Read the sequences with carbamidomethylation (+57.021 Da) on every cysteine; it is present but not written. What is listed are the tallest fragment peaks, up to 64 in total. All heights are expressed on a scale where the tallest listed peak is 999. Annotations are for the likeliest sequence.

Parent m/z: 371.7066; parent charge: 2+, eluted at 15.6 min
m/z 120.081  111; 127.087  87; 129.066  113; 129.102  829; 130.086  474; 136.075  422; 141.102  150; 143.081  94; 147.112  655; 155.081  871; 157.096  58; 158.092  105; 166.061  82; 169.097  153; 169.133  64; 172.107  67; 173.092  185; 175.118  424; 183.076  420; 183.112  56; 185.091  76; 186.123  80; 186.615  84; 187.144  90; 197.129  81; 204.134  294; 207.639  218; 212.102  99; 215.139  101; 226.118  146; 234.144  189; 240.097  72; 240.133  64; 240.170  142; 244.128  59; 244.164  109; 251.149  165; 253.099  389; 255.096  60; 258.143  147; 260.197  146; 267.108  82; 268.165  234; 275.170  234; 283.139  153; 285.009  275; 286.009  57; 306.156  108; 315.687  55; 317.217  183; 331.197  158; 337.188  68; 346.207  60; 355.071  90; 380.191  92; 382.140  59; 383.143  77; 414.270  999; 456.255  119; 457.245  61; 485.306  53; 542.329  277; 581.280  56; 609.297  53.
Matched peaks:
m/z 147.112: y1
m/z 260.197: y2
m/z 317.217: y3
m/z 414.270: y4
m/z 207.639: y4++
m/z 485.306: y5
m/z 542.329: y6
m/z 129.102: y1-H2O
m/z 130.086: y1-NH3
m/z 183.076: b2-H2O
m/z 240.097: b3-H2O
m/z 173.092: a2
m/z 226.118: int(GAP)
m/z 268.165: int(PGI)
m/z 283.139: int(GAPG)
Matches:
#1 EAGAPGIK, firm, 99%
Mods: none
Elemental formula: C32H55N9O11
Share of listed intensity explained: 43%
Bond coverage: 6 of 7
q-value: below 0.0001
Observed mass: 741.399 Da
Residues the ladder does not order: E1-A2

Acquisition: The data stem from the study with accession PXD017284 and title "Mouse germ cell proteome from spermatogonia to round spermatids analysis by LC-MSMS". Organism(s): Mus musculus. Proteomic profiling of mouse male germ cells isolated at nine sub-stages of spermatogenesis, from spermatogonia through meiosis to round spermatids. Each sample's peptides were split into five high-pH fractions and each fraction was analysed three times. Recorded for this sample: material: male germ cells; fraction: fraction 1. Digest: trypsin. Spectra from Q Exactive HF, fragmentation method HCD.